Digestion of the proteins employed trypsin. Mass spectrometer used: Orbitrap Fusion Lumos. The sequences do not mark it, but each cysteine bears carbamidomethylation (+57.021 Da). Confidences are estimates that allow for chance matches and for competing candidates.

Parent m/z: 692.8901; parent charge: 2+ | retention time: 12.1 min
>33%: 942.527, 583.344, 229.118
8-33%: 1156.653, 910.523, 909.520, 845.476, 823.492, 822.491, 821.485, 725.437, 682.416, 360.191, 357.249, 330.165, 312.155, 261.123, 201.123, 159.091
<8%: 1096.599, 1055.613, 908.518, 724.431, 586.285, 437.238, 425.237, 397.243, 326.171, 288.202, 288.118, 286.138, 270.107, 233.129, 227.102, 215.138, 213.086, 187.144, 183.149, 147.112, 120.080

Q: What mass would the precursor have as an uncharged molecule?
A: 1383.766 Da, from (m/z − 1.00728) × 2.

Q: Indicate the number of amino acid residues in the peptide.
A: The peptide is 12 residues long.

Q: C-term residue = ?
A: It is lysine (K).

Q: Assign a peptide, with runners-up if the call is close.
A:
* VETLPYVPEPIK: 0.99

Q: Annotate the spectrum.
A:
mz,ion
942.527,y(8)
583.344,y(5)
229.118,b(2)
312.155,b(3)-H2O
330.165,b(3)
357.249,y(3)
201.123,a(2)
261.123,int PY
682.416,y(6)
360.191,int PYV
1156.653,y(10)
845.476,y(7)
187.144,int TL-CO
586.285,int PYVPE
437.238,int PEPI
425.237,b(4)-H2O
233.129,int PY-CO
1055.613,y(9)
147.112,y(1)
227.102,int PE
326.171,int VPE
215.138,int TL
Apparently also in the isolation window: ESAWSPPPIEIR (2+), giving b(3) 288.118, y(2) 288.202, y(6) 724.431, y(7) 821.485, y(8) 908.518